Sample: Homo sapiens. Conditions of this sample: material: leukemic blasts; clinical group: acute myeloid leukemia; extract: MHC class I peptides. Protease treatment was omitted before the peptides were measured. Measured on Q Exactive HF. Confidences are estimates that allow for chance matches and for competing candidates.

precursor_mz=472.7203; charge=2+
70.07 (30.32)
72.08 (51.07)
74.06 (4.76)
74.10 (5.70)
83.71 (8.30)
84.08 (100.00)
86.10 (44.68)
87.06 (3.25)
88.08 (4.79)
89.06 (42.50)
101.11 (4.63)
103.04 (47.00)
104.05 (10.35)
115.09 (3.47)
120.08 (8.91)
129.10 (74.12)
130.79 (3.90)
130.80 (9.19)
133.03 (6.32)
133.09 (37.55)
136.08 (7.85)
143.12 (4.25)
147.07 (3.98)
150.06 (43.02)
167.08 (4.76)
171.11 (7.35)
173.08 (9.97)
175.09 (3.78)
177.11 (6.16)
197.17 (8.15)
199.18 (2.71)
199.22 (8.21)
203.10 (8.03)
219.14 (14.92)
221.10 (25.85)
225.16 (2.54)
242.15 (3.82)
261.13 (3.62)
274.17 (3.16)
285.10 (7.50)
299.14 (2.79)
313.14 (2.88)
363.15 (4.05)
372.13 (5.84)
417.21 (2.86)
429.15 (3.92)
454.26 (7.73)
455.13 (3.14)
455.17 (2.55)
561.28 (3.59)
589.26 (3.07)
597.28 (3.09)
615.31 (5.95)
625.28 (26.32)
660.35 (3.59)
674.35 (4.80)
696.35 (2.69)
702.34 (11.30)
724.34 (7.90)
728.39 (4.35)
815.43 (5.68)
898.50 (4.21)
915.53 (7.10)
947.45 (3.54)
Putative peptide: M(ox)HSGPVVAM (confidence 99%)
Elemental formula: C39H65N11O12S2 | Calculated mass: 943.4256 Da | Precursor error: +0.5 ppm | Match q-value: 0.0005 | Organism: Homo sapiens | Neutral mass: 943.426 Da | Stretches of unproven order: M1-H2, P5-V6
Assigned peaks:
70.07 (30.32) (P immonium)
72.08 (51.07) (V immonium)
74.06 (4.76) (unassigned)
74.10 (5.70) (unassigned)
83.71 (8.30) (unassigned)
84.08 (100.00) (unassigned)
86.10 (44.68) (unassigned)
87.06 (3.25) (unassigned)
88.08 (4.79) (unassigned)
89.06 (42.50) (unassigned)
101.11 (4.63) (unassigned)
103.04 (47.00) (unassigned)
104.05 (10.35) (M immonium)
115.09 (3.47) (unassigned)
120.08 (8.91) (unassigned)
129.10 (74.12) (unassigned)
130.79 (3.90) (unassigned)
130.80 (9.19) (unassigned)
133.03 (6.32) (unassigned)
133.09 (37.55) (unassigned)
136.08 (7.85) (unassigned)
143.12 (4.25) (unassigned)
147.07 (3.98) (unassigned)
150.06 (43.02) (y1+)
167.08 (4.76) (unassigned)
171.11 (7.35) (unassigned)
173.08 (9.97) (unassigned)
175.09 (3.78) (unassigned)
177.11 (6.16) (unassigned)
197.17 (8.15) (unassigned)
199.18 (2.71) (unassigned)
199.22 (8.21) (unassigned)
203.10 (8.03) (unassigned)
219.14 (14.92) (unassigned)
221.10 (25.85) (y2+)
225.16 (2.54) (unassigned)
242.15 (3.82) (unassigned)
261.13 (3.62) (unassigned)
274.17 (3.16) (unassigned)
285.10 (7.50) (b2+)
299.14 (2.79) (unassigned)
313.14 (2.88) (b6++)
363.15 (4.05) (unassigned)
372.13 (5.84) (b3+)
417.21 (2.86) (unassigned)
429.15 (3.92) (b4+)
454.26 (7.73) (unassigned)
455.13 (3.14) (unassigned)
455.17 (2.55) (unassigned)
561.28 (3.59) (b6-CH4SO+)
589.26 (3.07) (unassigned)
597.28 (3.09) (a6+)
615.31 (5.95) (unassigned)
625.28 (26.32) (b6+)
660.35 (3.59) (b7-CH4SO+)
674.35 (4.80) (unassigned)
696.35 (2.69) (a7+)
702.34 (11.30) (unassigned)
724.34 (7.90) (b7+)
728.39 (4.35) (unassigned)
815.43 (5.68) (unassigned)
898.50 (4.21) (unassigned)
915.53 (7.10) (unassigned)
947.45 (3.54) (unassigned)